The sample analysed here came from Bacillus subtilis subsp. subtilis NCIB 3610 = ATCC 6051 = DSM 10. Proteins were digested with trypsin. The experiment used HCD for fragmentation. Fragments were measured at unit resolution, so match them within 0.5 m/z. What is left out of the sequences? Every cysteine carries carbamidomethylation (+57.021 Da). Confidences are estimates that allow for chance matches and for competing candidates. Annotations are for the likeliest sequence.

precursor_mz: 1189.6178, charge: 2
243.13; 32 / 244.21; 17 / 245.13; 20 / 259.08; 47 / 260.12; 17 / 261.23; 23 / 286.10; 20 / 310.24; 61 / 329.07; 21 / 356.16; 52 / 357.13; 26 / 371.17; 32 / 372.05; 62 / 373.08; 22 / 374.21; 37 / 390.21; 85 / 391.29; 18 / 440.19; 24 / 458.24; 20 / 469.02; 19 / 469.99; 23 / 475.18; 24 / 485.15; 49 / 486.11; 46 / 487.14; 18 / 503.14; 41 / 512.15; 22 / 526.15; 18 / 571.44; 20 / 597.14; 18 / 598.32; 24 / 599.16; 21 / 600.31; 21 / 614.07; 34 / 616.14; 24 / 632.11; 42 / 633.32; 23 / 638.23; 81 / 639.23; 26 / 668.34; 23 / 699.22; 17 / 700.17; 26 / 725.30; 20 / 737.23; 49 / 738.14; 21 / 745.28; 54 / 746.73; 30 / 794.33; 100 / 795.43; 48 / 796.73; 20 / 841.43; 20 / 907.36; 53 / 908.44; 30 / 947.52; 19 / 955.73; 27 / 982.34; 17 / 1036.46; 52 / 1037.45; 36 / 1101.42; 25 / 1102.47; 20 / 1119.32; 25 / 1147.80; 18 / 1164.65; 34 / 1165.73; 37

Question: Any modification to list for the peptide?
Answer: Modifications to report: none.

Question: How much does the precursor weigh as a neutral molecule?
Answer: 2377.221 Da [(m/z − 1.00728) × 2].

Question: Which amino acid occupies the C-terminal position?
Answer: Lysine, i.e. K.

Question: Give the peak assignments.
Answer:
m/z 310.24: y2
m/z 638.23: y5
m/z 737.23: y6
m/z 794.33: y7
m/z 907.36: y8
m/z 1036.46: y9
m/z 1164.65: y10
m/z 259.08: b2
m/z 390.21: b3
m/z 503.14: b4
m/z 632.11: b5
m/z 745.28: b6
m/z 1101.42: b9
m/z 372.05: b3-18
m/z 485.15: b4-18
m/z 614.07: b5-18
m/z 475.18: a4
m/z 373.08: b3-18 isotope
m/z 391.29: b3 isotope
m/z 639.23: y5 isotope
m/z 738.14: y6 isotope
m/z 795.43: y7 isotope
m/z 908.44: y8 isotope
m/z 1037.45: y9 isotope
m/z 1102.47: b9 isotope

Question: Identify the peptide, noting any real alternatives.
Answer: EEMLELLNELQELGVNTLYK
Confidence: 99%
Alternative assignments: none found

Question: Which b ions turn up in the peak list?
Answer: b2, b3, b4, b5, b6 and b9.

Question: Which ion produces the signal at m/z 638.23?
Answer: At m/z 638.23 the ion is y5, which denotes the last 5 residues (NTLYK), charge 1+.

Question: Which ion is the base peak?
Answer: That's y7 at m/z 794.33, in other words the last 7 residues (GVNTLYK), charge 1+.

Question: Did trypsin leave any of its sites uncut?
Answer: No, none.